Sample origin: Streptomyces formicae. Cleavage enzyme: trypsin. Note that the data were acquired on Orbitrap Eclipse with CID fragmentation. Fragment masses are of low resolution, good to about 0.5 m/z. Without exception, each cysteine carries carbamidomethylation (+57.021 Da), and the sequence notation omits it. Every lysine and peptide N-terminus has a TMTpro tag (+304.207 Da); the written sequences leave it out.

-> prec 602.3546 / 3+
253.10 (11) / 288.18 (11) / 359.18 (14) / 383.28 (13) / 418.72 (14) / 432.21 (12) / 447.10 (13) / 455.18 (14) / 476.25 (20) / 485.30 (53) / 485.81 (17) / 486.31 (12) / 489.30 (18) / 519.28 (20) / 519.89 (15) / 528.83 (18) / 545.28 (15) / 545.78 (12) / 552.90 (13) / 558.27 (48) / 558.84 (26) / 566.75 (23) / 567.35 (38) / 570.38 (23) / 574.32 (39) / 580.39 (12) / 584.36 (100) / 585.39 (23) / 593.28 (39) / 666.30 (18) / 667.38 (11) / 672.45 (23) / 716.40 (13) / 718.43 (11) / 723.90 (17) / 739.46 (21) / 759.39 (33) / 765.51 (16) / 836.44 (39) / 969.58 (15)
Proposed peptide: ALFEAPTVAELALR (0.99)
Explained intensity: 47%
Bond coverage: 6 of 13
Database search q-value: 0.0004
Protein match: Siderophore biosynthesis non-ribosomal peptide synthetase modules (KY5_0291, A0A291Q0P4)
Protein positions: 1036-1049
Observed mass: 1804.042 Da
Explained peaks:
288.18 y2
359.18 y3
672.45 y6
969.58 y9
485.30 y9²⁺
489.30 b2
765.51 b4
836.44 b5
567.35 b8²⁺
723.90 b11²⁺
759.39 b12²⁺
584.36 y5-NH3
558.27 b8-H2O²⁺